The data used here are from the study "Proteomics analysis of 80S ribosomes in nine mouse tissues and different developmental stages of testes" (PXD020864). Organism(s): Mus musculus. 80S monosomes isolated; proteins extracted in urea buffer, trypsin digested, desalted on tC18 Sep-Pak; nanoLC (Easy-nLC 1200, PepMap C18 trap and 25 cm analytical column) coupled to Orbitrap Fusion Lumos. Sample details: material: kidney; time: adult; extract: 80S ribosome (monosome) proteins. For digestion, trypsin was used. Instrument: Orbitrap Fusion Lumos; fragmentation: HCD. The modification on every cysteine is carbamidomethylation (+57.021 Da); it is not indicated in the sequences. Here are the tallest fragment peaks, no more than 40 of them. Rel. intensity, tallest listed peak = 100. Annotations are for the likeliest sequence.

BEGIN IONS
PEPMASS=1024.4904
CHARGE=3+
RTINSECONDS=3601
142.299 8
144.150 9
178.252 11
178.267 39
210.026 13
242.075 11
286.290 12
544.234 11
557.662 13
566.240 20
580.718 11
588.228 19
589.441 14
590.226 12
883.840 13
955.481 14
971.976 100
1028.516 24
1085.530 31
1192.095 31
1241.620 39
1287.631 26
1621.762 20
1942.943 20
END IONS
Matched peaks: 955.481 (y10+), 1287.631 (y14+), 1942.943 (y21+), 971.976 (y21++), 1028.516 (y22++), 1085.530 (y23++), 1192.095 (y25++), 1241.620 (y26++), 590.226 (b6+), 242.075 (b3-H2O+)
Sequence: GSDCGIVNVNIPTSGAEIGGAFGGEKHTGGGR (confidence 60%)
Measured neutral mass: 3070.449 Da